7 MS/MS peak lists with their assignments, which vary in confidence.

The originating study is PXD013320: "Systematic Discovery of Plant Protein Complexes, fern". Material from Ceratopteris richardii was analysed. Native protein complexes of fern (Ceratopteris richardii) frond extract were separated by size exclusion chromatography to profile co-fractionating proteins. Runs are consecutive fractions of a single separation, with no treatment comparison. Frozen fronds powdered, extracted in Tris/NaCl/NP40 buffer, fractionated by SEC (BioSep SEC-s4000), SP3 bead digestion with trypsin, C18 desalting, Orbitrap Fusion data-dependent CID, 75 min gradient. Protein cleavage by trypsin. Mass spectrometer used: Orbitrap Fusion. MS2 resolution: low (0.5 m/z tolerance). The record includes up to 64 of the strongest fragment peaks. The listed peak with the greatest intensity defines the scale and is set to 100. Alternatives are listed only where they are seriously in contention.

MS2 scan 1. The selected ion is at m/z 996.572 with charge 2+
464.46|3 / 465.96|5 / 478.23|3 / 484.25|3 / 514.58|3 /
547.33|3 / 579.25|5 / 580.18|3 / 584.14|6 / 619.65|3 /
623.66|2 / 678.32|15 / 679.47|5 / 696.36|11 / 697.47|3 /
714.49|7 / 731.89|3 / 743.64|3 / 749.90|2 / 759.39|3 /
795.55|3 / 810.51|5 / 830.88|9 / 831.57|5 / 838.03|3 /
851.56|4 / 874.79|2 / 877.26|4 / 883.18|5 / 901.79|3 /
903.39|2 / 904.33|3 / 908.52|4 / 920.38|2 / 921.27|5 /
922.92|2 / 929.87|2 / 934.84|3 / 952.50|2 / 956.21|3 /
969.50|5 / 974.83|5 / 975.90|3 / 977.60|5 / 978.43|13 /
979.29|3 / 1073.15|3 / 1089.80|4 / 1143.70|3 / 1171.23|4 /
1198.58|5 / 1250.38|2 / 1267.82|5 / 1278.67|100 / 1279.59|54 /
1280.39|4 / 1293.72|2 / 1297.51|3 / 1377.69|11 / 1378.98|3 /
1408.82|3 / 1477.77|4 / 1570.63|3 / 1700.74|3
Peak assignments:
- y5, 584.14
- y12, 1278.67
- y13 +V, 1377.69
- b7, 714.49
- b9 +PP, 908.52
- b13, 1293.72
- b14 +D, 1408.82
- y9-H2O, 952.50
- b5-H2O, 484.25
- b7-H2O, 696.36
- a15, 1477.77
- b7-H2O M+1, 697.47
- y12 M+1, 1279.59
Assignment: STITVLVPPNSALDPLVQK (confidence 0.90)

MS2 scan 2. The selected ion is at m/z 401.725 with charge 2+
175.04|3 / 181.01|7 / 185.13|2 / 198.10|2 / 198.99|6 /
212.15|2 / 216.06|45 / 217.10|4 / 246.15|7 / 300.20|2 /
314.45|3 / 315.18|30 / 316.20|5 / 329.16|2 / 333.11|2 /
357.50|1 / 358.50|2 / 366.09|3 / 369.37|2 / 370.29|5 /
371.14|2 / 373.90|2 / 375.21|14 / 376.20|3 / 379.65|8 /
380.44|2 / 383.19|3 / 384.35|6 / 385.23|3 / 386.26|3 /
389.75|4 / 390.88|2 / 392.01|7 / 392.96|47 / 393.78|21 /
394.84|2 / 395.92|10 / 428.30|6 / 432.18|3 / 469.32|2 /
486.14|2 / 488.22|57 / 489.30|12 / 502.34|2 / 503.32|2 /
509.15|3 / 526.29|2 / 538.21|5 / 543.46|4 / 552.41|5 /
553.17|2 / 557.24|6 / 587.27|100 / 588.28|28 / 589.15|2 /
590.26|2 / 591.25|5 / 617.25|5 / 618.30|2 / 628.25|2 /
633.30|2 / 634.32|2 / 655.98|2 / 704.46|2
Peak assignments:
- y1 +R, 175.04
- y2 +A, 246.15
- y3 +E, 375.21
- y4 +L, 488.22
- y5 +V, 587.27
- b2 +SQ, 216.06
- b3 +V, 315.18
- b4 +L, 428.30
- b5 +E, 557.24
- b2-NH3, 198.99
- parent-H2O^2+, 392.96
- y3 M+1, 376.20
- y4 M+1, 489.30
- y5 M+1, 588.28
Assignment: SQVLEAR (confidence 0.99)

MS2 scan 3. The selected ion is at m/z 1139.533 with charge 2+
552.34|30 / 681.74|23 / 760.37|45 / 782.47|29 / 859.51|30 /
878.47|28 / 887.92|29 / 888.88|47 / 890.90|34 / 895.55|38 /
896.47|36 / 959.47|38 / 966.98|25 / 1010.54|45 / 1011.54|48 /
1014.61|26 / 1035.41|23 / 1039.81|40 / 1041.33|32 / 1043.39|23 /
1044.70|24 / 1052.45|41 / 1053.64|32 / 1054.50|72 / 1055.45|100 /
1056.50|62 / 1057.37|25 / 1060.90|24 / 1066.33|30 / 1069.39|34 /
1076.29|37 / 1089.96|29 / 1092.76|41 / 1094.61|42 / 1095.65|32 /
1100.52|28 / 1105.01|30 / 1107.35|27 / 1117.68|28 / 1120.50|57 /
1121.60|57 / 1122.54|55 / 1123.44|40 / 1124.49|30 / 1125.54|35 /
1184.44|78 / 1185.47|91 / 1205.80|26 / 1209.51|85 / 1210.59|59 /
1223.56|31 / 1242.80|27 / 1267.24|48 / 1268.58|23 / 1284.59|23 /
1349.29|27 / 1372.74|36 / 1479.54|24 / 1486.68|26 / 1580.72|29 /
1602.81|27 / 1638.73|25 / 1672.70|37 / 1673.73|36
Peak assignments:
- y4, 552.34
- y6 +TE, 782.47
- y7 +L, 895.55
- y8 +D, 1010.54
- y11 +AGA, 1209.51
- y12 +Y, 1372.74
- y13 +N, 1486.68
- y15 +AD, 1672.70
- b9, 1069.39
- b12 +AGA, 1268.58
- b9-NH3, 1052.45
- b14-NH3, 1479.54
- b15-NH3, 1580.72
- y7-NH3 or a8, 878.47
- b9-NH3 M+1, 1053.64
- y11 M+1, 1210.59
- y15 M+1, 1673.73
Assignment: EFESLADNYAGADLTEYTLR (confidence 0.90)

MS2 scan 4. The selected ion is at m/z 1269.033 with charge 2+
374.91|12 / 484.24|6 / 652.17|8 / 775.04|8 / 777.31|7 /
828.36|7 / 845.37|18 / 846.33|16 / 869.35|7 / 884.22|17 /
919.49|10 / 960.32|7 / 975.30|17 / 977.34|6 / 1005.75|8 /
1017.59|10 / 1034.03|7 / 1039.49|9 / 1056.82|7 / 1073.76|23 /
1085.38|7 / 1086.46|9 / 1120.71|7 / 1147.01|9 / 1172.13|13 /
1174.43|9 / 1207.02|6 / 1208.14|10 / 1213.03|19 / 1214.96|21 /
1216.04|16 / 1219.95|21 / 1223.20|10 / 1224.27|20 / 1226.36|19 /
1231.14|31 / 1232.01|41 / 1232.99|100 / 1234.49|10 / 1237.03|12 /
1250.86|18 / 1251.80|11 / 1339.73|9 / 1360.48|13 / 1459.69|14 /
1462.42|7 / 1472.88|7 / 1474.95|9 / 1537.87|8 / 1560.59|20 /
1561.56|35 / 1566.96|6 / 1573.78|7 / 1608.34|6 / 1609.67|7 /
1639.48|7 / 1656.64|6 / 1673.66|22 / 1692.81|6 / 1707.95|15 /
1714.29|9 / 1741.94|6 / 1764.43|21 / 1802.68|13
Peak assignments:
- y7, 845.37
- y13, 1560.59
- y14 +L, 1673.66
- y15 +E, 1802.68
- b10, 977.34
- b16, 1692.81
- y9-NH3, 1085.38
- y14-NH3, 1656.64
- b10-NH3, 960.32
Assignment: GTESDASSELPTEMQEPQEDSNR (confidence 0.60)

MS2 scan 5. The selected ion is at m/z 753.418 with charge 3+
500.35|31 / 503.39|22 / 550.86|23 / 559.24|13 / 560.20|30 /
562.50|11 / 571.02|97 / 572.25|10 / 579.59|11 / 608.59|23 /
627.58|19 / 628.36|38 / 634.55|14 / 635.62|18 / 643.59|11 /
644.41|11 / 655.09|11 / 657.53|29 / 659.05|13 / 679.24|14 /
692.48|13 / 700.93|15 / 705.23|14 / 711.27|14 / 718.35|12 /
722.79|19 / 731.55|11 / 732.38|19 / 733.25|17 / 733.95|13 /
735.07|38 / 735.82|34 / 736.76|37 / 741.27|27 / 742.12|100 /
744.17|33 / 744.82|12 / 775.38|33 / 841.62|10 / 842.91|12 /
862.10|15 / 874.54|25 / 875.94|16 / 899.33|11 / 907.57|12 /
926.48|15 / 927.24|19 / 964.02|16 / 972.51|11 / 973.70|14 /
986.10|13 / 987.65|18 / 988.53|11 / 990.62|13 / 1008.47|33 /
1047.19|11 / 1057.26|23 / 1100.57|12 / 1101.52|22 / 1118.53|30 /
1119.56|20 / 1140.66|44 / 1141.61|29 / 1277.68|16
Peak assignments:
- y5, 559.24
- y9, 972.51
- y11 +PA, 1140.66
- y11^2+, 571.02
- y12^2+ +L, 627.58
- b9^2+, 503.39
- b10 +L, 1118.53
- b10^2+, 560.20
- b11^2+ +P, 608.59
- b13^2+ +AN, 700.93
- b10 M+1, 1119.56
- y11 M+1, 1141.61
Assignment: QATIHEPLDLPANVTVLDALK (confidence 0.90)

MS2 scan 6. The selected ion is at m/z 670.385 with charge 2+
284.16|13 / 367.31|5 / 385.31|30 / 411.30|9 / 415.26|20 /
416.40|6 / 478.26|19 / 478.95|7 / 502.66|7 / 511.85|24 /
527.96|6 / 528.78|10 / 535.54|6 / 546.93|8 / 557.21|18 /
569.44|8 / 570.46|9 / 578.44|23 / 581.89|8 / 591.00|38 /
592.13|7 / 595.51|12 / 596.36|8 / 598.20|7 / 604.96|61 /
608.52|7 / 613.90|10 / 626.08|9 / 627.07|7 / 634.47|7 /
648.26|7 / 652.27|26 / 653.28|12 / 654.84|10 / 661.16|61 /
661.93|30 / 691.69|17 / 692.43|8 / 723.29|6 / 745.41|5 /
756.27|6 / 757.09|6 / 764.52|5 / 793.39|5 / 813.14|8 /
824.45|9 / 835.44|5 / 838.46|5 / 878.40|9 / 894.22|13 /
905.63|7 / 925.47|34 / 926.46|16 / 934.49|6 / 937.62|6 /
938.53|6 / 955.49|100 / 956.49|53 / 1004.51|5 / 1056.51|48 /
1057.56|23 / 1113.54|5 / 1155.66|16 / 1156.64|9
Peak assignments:
- y3 +PWL, 415.26
- y6 +KDS, 745.41
- y8 +PL, 955.49
- y8^2+, 478.26
- y9 +T, 1056.51
- y9^2+, 528.78
- y10 +V, 1155.66
- y10^2+, 578.44
- b3 +AIV, 284.16
- b4 +T, 385.31
- b6 +PL, 595.51
- b8 +KD, 838.46
- b9 +S, 925.47
- b10^2+ +P, 511.85
- b11^2+ +W, 604.96
- y8-H2O, 937.62
- y8-NH3, 938.53
- y10-H2O^2+, 569.44
- y11-H2O^2+, 626.08
- b4-H2O, 367.31
- b10-H2O, 1004.51
- parent-H2O^2+, 661.16
- y3 M+1, 416.40
- b9 M+1, 926.46
- y8 M+1, 956.49
- y9 M+1, 1057.56
- y10 M+1, 1156.64
Assignment: AIVTPLKDSPWL (confidence 0.99)

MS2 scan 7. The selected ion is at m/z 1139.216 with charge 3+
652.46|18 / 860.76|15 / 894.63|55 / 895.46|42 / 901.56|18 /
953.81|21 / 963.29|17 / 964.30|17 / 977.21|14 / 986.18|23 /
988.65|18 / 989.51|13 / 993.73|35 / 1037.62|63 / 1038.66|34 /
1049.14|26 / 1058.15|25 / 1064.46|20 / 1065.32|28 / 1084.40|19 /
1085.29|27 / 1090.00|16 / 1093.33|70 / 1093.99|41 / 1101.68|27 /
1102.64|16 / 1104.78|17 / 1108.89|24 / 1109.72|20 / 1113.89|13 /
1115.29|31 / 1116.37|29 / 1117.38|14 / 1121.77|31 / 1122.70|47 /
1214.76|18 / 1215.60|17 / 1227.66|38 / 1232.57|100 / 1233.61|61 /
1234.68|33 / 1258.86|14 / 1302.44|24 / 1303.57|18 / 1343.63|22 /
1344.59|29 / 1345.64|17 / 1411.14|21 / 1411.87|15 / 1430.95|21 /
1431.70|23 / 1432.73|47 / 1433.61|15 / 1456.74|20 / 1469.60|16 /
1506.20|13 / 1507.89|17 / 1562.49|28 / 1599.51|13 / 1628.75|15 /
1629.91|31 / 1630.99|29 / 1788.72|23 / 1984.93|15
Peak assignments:
- y9, 963.29
- y10 +T, 1064.46
- y12 +PA, 1232.57
- y13^2+ +A, 652.46
- y14 +E, 1432.73
- y18^2+, 894.63
- y20^2+ +PT, 993.73
- y22^2+ +ES, 1101.68
- y32^2+, 1629.91
- b8, 901.56
- b11 +VDV, 1214.76
- b12 +E, 1343.63
- b15 +SPT, 1628.75
- b30^2+, 1506.20
- b28-H2O^2+, 1411.14
- b11 M+1, 1215.60
- y12 M+1, 1233.61
- y14 M+1, 1433.61
Assignment: RFDIVNGVVDVESPTPGSNEAPATGNTNATEEK (confidence 0.90)